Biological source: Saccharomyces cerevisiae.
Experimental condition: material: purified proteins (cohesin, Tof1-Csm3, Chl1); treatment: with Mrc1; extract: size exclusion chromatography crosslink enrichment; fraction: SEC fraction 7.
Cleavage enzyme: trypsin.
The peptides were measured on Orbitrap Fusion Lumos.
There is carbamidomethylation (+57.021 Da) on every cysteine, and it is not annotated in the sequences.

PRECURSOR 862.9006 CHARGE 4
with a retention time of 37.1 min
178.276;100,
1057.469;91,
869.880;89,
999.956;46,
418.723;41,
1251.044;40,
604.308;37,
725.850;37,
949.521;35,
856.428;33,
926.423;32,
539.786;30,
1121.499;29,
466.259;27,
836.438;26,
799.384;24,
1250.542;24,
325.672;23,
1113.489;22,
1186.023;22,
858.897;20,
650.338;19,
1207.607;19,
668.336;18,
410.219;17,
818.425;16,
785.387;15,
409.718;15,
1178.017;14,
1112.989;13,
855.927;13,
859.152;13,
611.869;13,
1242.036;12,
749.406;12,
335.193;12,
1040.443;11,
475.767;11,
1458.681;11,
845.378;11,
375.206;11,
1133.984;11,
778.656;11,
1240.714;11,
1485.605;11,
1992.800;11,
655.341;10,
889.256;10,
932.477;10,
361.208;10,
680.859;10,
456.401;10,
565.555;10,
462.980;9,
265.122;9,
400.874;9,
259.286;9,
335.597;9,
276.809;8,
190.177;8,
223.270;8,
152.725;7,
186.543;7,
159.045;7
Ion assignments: 325.67 b6++ | 335.19 y3 | 375.21 b7++ | 409.72 b8-H2O++ | 418.72 b8++ | 466.26 b9-H2O++ | 539.79 b10++ | 604.31 b11++ | 650.34 b6 | 655.34 b17+++ | 668.34 b12++ | 725.85 b13++ | 749.41 b7 | 799.38 b14++ | 818.43 b8-H2O | 836.44 b8 | 855.93 b15++ | 869.88 y15++ | 926.42 y16++ | 949.52 b9 | 999.96 y17++ | 1057.47 y18++ | 1112.99 y19-NH3++ | 1113.49 y19-NH3++ isotope | 1121.50 y19++ | 1186.02 y20++ | 1207.61 b11 | 1242.04 y21-NH3++ | 1250.54 y21++ | 1251.04 y21++ isotope | 1485.61 y13
First choice: GARHLDVSLEEQDFIPRPYESDSENNDTSK (high, 90%)
PTMs: none | Elemental formula: C145H222N42O56 | Monoisotopic mass: 3447.5815 Da | Bond coverage: 12 of 29 | Protein match: ATP-dependent DNA helicase CHL1 (CHL1, P22516) | Precursor neutral mass: 3447.573 Da | Stretches of unproven order: G1-D6, P16-R17, P18-D27, T28-K30